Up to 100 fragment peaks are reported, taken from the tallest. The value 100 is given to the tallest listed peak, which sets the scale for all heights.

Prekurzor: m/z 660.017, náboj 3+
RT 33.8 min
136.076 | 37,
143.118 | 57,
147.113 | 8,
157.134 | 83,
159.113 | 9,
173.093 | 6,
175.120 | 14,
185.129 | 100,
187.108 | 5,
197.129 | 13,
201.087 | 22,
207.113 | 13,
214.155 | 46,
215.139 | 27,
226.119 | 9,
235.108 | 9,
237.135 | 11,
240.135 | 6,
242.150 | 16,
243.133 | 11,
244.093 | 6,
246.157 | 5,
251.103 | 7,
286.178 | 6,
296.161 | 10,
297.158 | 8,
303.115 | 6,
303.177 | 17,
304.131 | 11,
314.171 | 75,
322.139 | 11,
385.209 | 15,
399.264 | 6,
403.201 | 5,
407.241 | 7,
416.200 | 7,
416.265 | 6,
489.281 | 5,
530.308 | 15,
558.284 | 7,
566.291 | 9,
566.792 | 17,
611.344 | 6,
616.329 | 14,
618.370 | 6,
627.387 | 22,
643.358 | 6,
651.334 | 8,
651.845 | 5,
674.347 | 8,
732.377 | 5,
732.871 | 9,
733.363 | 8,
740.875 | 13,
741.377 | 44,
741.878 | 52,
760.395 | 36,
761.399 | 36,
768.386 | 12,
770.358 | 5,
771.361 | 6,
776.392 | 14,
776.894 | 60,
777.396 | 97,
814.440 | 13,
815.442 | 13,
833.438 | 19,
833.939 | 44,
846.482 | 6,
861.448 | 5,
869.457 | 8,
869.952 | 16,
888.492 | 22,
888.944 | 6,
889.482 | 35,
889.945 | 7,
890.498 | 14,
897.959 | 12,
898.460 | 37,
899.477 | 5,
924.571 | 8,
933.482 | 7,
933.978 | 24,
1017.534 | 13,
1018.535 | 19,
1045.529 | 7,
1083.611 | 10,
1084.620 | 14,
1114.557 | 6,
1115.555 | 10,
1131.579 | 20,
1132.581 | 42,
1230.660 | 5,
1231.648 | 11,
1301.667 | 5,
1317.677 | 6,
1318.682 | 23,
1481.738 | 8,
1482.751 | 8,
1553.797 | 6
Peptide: LAEIAYSVNEKTENIGAR
ID confidence: 99%
Competing matches: none in contention
PTMs: none; Chemical formula: C85H140N24O30; Monoisotopic mass: 1977.0167 Da; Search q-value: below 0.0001
Fragment matches:
136.076  imm. Y
157.134  a(2)
175.120  y(1)
185.129  b(2)
242.150  internal-IGA
246.157  y(2)
286.178  a(3)
296.161  b(3)-H2O
303.177  y(3)
304.131  internal-AYS-H2O
314.171  b(3)
322.139  internal-AYS
385.209  internal-AEIA
416.265  y(4)
530.308  y(5)
566.291  y(10)++
651.334  b(12)-H2O++
651.845  b(12)-NH3++
740.875  y(13)++
760.395  y(7)
776.392  y(14)++
888.492  y(8)
888.944  y(16)-NH3++
1017.534  y(9)
1114.557  y(10)-NH3
1131.579  y(10)
1230.660  y(11)
1301.667  b(12)-H2O
1317.677  y(12)

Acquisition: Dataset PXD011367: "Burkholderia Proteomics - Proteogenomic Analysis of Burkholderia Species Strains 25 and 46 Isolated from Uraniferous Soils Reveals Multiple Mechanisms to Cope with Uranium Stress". The material is from Burkholderia sp. H5.7(2011). Sample details: strain: SRS-46; genome: SAMN08567954; material: cells; treatment: untreated (no uranium); dose: 0 µM uranium; time: 1 day; medium: 4 M medium with 0.04% yeast extract. The digest was prepared with trypsin. Instrument used: Q Exactive.